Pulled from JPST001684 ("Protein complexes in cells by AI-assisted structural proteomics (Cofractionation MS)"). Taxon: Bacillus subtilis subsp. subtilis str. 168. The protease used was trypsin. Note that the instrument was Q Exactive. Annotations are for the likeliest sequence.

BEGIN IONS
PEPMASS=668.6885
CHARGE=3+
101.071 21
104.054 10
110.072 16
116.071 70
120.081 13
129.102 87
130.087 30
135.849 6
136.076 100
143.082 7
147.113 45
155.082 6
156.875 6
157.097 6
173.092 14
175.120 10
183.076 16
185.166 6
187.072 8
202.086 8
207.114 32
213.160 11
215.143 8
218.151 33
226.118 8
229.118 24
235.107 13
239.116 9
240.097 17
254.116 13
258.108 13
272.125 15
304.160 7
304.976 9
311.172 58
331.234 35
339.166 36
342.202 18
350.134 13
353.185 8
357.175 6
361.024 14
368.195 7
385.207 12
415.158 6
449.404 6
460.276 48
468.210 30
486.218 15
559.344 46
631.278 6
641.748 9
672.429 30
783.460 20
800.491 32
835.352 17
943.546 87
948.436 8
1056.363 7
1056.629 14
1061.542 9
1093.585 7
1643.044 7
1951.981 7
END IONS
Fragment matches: Q immonium 101.071 | y1-H2O 129.102 | y1-NH3 130.087 | Y immonium 136.076 | y1 147.113 | GV internal 157.097 | a2 173.092 | b2-H2O 183.076 | LV-CO internal 185.166 | YA-CO internal 207.114 | LV internal 213.160 | y2 218.151 | VE internal 229.118 | YA internal 235.107 | b3-H2O 240.097 | b3 258.108 | y3 331.234 | b4-H2O 339.166 | LVE internal 342.202 | b4 357.175 | y4 460.276 | b5-H2O 468.210 | b5 486.218 | y5 559.344 | b6-H2O 631.278 | y6 672.429 | y7-NH3 783.460 | y7 800.491
First choice: EAGVEYAELIEQLVELAK
How sure: secure
Mods: none; Monoisotopic mass: 2003.0463 Da; Error: -1.3 ppm; Bonds covered: 10 of 17; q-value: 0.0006; Protein: D-alanine--D-alanine ligase (ddlA, A0AAP2PVC1); Protein's organism: Bacillus subtilis; Measured neutral mass: 2003.044 Da; Order not shown by the fragments: E1-G3, Y6-E11